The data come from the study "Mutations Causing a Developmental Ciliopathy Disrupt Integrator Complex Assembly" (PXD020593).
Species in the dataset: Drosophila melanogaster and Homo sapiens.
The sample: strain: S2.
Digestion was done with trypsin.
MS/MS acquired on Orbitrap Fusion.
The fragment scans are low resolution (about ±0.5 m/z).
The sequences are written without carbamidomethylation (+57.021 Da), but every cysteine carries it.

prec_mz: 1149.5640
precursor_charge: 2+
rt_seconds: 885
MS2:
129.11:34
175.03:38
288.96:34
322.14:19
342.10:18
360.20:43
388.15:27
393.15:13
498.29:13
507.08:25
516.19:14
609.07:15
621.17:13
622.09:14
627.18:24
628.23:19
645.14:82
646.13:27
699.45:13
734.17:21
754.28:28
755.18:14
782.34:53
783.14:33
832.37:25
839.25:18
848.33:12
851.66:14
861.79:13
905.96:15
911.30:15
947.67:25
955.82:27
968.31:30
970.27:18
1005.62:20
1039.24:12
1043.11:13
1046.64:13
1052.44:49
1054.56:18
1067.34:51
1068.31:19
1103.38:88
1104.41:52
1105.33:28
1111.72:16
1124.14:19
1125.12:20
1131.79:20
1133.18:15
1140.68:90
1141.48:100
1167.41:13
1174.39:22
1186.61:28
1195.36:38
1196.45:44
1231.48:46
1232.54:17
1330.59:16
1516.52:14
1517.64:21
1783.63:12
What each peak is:
1141.48,precursor-NH3^2+
1140.68,precursor-H2O^2+
1103.38,y10
645.14,b6
782.34,b7
1104.41,y10 M+1
1067.34,b10
1231.48,y12
1195.36,b12
175.03,y1
288.96,b3
783.14,b7 M+1
968.31,b9
754.28,a7
388.15,b4
955.82,y18^2+
646.13,b6 M+1
507.08,y4
627.18,b6-H2O
1174.39,y11
734.17,y6
1005.62,y19^2+
322.14,y2
1068.31,b10 M+1
839.25,b8
1232.54,y12 M+1
1330.59,y13
516.19,b5
1516.52,y15
1167.41,a12
621.17,y5
393.15,y3
848.33,y7
Proposed sequence: SSNVKEHGEVGAPSANLNNAFR
Confidence in the match: 99%
Alternatives: n/a
Molecular formula: C96H152N32O34; Mass error: -0.6 ppm; Share of listed intensity explained: 64%; Bond coverage: 17 of 21; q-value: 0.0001; From protein: FACT complex subunit spt16 (dre4, Q8IRG6); Residues: 608-629; Observed mass: 2297.113 Da